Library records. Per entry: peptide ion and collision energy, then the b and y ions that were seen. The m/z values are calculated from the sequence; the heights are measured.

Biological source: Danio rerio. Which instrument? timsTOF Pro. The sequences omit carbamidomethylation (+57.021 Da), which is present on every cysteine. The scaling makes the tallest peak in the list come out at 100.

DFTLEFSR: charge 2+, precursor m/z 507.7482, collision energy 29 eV
{752.394, 100} y6+
{538.262, 78} y4+
{409.219, 74} y3+
{651.346, 60} y5+
{364.150, 25} b3+
{263.103, 16} b2+
{262.151, 13} y2+
{606.277, 13} b5+
{477.234, 8} b4+
{899.462, 4} y7+

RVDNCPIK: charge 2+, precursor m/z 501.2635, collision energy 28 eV
{645.277, 100} b5+
{485.247, 60} b4+
{742.330, 41} b6+
{371.204, 40} b3+
{631.323, 26} y5+
{855.414, 25} b7+
{256.177, 24} b2+
{517.280, 22} y4+
{357.250, 20} y3+
{845.419, 9} y7+

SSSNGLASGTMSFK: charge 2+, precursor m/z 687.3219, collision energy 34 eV
{613.301, 100} y5+
{757.355, 77} y7+
{670.323, 68} y6+
{862.390, 52} b10+
{1080.463, 43} b12+
{512.254, 42} y4+
{376.146, 41} b4+
{704.321, 41} b8+
{1199.573, 41} y12+
{617.289, 40} b7+
{546.252, 39} b6+
{828.392, 35} y8+
{941.476, 33} y9+
{998.498, 26} y10+
{1112.541, 23} y11+
{294.181, 21} y2+
{433.168, 20} b5+
{381.213, 10} y3+

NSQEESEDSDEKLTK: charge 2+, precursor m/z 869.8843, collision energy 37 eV
{361.245, 100} y3+
{618.382, 50} y5+
{489.340, 44} y4+
{733.409, 44} y6+
{588.226, 39} b5+
{820.441, 38} y7+
{459.183, 35} b4+
{675.258, 35} b6+
{919.328, 19} b8+
{935.468, 16} y8+
{330.141, 8} b3+
{1151.543, 8} y10+

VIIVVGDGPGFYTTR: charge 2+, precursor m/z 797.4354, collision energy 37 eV
{326.244, 100} b3+
{425.312, 96} b4+
{540.278, 55} y4+
{1169.559, 46} y11+
{377.214, 41} y3+
{1054.593, 35} b11+
{213.160, 31} b2+
{276.167, 27} y2+
{753.451, 25} b8+
{744.367, 21} y6+
{524.381, 20} b5+
{898.442, 18} y8+
{1070.490, 16} y10+
{687.346, 15} y5+
{696.429, 14} b7+
{1268.627, 11} y12+
{581.402, 5} b6+
{1318.704, 5} b13+
{841.420, 4} y7+
{1013.469, 4} y9+

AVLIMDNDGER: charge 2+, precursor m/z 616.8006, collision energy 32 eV
{836.320, 100} y7+
{705.280, 40} y6+
{361.183, 36} y3+
{949.404, 32} y8+
{590.253, 28} y5+
{1062.488, 22} y9+
{284.197, 21} b3+
{397.281, 16} b4+
{476.210, 9} y4+
{528.321, 4} b5+

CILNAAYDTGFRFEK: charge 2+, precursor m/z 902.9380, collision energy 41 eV
{884.462, 100} y7+
{999.489, 75} y8+
{572.286, 68} b5+
{1233.590, 66} y10+
{1162.553, 61} y9+
{387.206, 46} b3+
{643.323, 44} b6+
{501.249, 40} b4+
{274.122, 40} b2+
{921.413, 28} b8+
{579.325, 27} y4+
{783.415, 23} y6+
{726.393, 21} y5+
{1304.627, 21} y11+
{1418.670, 18} y12+
{806.387, 17} b7+
{423.224, 12} y3+
{276.155, 7} y2+
{1079.483, 5} b10+
{1382.652, 3} b12+
{1022.461, 3} b9+
{1529.721, 3} b13+
{1531.754, 3} y13+
{1658.763, 3} b14+